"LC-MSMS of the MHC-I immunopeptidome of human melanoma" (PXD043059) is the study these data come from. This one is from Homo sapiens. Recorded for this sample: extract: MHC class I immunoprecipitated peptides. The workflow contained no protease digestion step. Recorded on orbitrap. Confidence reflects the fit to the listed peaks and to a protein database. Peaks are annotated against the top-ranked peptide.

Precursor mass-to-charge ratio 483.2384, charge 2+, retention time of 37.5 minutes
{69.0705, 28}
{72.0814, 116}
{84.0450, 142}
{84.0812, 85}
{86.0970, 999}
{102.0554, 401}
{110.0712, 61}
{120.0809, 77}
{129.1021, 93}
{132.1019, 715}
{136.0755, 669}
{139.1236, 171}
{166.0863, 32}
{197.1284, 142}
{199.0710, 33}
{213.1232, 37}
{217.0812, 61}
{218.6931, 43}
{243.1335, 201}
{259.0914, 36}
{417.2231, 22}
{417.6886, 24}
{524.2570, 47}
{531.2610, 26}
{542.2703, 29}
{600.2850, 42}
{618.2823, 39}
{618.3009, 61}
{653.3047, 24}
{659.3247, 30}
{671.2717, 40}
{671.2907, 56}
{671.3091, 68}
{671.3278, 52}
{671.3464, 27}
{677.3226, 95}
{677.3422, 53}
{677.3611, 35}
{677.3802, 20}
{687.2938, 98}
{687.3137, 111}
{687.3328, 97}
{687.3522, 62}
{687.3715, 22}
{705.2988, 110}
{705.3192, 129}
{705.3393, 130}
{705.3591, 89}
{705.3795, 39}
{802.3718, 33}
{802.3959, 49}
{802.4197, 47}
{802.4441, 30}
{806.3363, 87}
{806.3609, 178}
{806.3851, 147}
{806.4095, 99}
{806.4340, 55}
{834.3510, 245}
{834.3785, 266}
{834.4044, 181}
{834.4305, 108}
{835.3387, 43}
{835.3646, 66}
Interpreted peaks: 86.0970 = L/I immonium, 132.1019 = y1, 136.0755 = Y immonium, 102.0554 = E immonium, 834.3785 = b8, 243.1335 = y2-H2O, 84.0450 = E-H2O immonium, 705.3393 = b7, 687.3137 = b7-H2O, 687.3328 = y7-H2O, 705.3591 = y7, 217.0812 = internal-SE, 618.3009 = b6, 802.3959 = y8, 600.2850 = b6-H2O, 199.0710 = internal-SE-H2O, 542.2703 = internal-PRGGSS, 531.2610 = b5, 417.6886 = b8(2+), 417.2231 = b3
Top hit: YPRGGSSEI
How sure: high, 99%
Runners-up: -
Modifications: none | Calculated monoisotopic mass: 964.4614 Da | Precursor mass error: +0.9 ppm | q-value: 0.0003 | Species: Homo sapiens | Observed mass: 964.462 Da